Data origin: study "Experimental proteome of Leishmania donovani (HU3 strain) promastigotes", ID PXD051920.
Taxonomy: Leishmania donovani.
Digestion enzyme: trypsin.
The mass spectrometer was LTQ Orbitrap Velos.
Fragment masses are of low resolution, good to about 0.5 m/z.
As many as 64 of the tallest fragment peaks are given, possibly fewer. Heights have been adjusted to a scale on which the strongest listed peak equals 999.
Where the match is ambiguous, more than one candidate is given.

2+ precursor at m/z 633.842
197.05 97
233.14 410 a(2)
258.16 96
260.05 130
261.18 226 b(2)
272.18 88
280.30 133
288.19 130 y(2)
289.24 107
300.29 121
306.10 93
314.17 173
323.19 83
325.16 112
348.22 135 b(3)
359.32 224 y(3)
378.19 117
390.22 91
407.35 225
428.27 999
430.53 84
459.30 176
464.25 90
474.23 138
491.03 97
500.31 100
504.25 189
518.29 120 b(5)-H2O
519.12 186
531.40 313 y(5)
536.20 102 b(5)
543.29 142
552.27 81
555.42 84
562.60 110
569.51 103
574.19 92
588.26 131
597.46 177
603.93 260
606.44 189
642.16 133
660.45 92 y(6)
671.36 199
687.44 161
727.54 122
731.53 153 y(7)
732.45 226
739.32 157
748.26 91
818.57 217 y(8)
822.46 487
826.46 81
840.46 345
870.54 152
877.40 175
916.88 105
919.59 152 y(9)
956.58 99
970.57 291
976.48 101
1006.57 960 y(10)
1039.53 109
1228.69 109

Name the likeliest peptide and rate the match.
FISTSAETAAIR (0.99)

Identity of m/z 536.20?
mz=536.20; ion=b(5); description=the first 5 residues (FISTS), charge 1+

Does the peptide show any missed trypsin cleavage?
Missed sites: 0.